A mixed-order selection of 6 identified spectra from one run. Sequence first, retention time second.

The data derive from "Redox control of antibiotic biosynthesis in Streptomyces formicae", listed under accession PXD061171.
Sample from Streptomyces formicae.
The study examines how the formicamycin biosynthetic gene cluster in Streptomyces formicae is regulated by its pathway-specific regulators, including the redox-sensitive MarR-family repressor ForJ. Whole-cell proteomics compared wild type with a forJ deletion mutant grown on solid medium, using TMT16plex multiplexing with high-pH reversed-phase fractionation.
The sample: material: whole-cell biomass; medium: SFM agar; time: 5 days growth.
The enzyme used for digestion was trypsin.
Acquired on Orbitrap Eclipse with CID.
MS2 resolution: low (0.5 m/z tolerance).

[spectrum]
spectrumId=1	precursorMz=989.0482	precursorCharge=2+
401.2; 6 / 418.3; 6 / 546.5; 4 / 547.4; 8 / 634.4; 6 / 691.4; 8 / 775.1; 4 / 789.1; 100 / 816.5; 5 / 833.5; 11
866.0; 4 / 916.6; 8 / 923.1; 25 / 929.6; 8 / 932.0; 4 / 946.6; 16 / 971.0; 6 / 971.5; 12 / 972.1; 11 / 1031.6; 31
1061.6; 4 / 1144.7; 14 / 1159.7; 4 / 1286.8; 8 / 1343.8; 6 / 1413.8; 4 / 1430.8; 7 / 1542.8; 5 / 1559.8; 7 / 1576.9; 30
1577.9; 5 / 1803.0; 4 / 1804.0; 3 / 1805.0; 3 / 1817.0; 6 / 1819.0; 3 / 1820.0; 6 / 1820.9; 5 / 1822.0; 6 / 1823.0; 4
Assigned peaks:
401.2,y4+
833.5,y5+ +K[TMTpro]
946.6,y6+ +I
1061.6,y7+ +D
1286.8,y10+ +PGA
1343.8,y11+ +G
1430.8,y12+ +S
1559.8,y13+ +E
418.3,b1+ +[TMTpro]-I
547.4,b2+ +E
634.4,b3+ +S
691.4,b4+ +G
916.6,b7+ +PGA
1031.6,b8+ +D
1144.7,b9+ +I
1576.9,b10+ +K[TMTpro]
789.1,b10++
866.0,b12++ +PG
923.1,b13++ +N
816.5,y5-NH3+
929.6,y6-NH3+
1413.8,y12-NH3+
1542.8,y13-NH3+
1817.0,a13+
1577.9,b10+ iso1
Proposed peptide: [TMTpro]-IESGPGADIK[TMTpro]PGNN [99%]
Recorded at 58.7 min

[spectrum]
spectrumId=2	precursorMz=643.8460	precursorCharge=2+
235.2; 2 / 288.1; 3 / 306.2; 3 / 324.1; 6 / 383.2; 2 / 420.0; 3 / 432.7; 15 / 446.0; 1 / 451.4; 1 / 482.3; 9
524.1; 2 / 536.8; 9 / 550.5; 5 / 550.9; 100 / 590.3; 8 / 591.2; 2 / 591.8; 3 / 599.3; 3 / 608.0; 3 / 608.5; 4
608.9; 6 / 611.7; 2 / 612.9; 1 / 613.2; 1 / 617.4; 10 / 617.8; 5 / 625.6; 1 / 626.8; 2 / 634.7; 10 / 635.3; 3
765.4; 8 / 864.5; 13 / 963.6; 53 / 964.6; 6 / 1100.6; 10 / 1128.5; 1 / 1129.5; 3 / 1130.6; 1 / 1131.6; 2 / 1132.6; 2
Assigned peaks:
324.1,y3+ +HPA
765.4,b6+
864.5,b7+ +V
963.6,b8+ +V
1100.6,b9+ +H
550.9,b9++
599.3,b10++ +P
306.2,y3-H2O+
617.4,b5-NH3+
634.7,prec-H2O++
964.6,b8+ iso1
Proposed peptide: [TMTpro]-GGGSAMVVHPA [99%]
Recorded at 49.7 min

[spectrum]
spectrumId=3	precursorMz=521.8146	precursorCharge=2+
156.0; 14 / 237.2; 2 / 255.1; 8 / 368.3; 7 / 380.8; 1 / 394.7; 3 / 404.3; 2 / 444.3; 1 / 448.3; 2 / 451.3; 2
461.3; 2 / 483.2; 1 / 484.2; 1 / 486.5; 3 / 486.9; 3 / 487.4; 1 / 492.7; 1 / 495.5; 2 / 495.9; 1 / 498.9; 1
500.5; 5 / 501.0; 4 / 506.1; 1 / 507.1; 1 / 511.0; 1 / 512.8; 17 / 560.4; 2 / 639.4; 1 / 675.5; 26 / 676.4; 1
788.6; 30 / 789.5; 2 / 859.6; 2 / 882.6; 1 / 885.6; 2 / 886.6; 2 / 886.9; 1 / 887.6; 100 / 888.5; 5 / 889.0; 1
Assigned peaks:
156.0,y1+ +H
255.1,y2+ +V
368.3,y3+ +I
560.4,b3+ +[TMTpro]-VGV
675.5,b4+ +D
788.6,b5+ +I
887.6,b6+ +V
237.2,y2-H2O+
512.8,prec-H2O++
676.4,b4+ iso1
789.5,b5+ iso1
888.5,b6+ iso1
Proposed peptide: [TMTpro]-VGVDIVH [99%]
Recorded at 61.9 min

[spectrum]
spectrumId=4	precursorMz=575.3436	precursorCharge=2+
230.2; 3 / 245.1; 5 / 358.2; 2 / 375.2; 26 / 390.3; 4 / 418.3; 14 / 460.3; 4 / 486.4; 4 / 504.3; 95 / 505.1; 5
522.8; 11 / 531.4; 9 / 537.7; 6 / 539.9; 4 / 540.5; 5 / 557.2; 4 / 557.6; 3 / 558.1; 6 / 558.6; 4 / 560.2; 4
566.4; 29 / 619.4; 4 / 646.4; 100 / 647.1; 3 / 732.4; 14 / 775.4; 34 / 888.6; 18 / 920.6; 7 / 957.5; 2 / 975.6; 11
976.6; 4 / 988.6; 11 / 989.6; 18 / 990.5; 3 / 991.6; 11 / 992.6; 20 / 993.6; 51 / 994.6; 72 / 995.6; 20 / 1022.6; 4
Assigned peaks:
375.2,y3+ +LSR
504.3,y4+ +E
619.4,y5+ +D
732.4,y6+ +I
418.3,b1+ +[TMTpro]-L
531.4,b2+ +I
646.4,b3+ +D
775.4,b4+ +E
888.6,b5+ +L
975.6,b6+ +S
245.1,y2-NH3+
358.2,y3-NH3+
486.4,y4-H2O+
957.5,b6-H2O+
390.3,a1+
566.4,prec-H2O++
505.1,y4+ iso1
976.6,b6+ iso1
Proposed peptide: [TMTpro]-LIDELSR [99%]
Recorded at 73.4 min

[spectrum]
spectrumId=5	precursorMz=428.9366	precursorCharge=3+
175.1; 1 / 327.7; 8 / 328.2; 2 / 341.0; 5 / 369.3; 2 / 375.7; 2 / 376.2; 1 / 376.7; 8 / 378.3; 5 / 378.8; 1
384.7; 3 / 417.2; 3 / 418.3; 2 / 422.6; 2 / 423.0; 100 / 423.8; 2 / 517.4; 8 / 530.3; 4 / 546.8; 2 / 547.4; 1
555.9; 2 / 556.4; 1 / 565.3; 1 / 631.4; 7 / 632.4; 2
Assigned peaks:
417.2,y3+ +LER
530.3,y4+ +L
631.4,y5+ +T
384.7,y6++ +H
517.4,b2+ +[TMTpro]-LV
327.7,b3++ +H
378.3,b4++ +T
555.9,b7++ +LLE
375.7,y6-H2O++
423.0,prec-H2O+++
632.4,y5+ iso1
Proposed peptide: [TMTpro]-LVHTLLER [99%]
Recorded at 70.1 min

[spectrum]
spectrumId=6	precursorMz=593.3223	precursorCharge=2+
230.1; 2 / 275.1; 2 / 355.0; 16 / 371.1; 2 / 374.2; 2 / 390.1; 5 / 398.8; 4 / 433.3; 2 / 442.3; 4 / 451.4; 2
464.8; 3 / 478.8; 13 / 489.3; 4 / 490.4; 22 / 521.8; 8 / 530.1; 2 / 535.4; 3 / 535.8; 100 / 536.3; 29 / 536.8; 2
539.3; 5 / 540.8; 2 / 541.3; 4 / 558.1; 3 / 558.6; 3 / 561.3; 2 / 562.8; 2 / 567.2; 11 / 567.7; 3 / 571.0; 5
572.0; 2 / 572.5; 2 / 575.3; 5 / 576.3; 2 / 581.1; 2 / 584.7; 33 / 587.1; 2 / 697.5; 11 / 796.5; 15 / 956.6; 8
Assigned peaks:
230.1,y2+ +NP
390.1,y3+ +C[Carbamidomethyl]
489.3,y4+ +V
442.3,b1+ +[TMTpro]-H
541.3,b2+ +V
697.5,b4+ +GV
796.5,b5+ +V
956.6,b6+ +C[Carbamidomethyl]
478.8,b6++
535.8,b7++ +N
584.7,prec-H2O++
Proposed peptide: [TMTpro]-HVGVVC[Carbamidomethyl]NP [99%]
Recorded at 47.6 min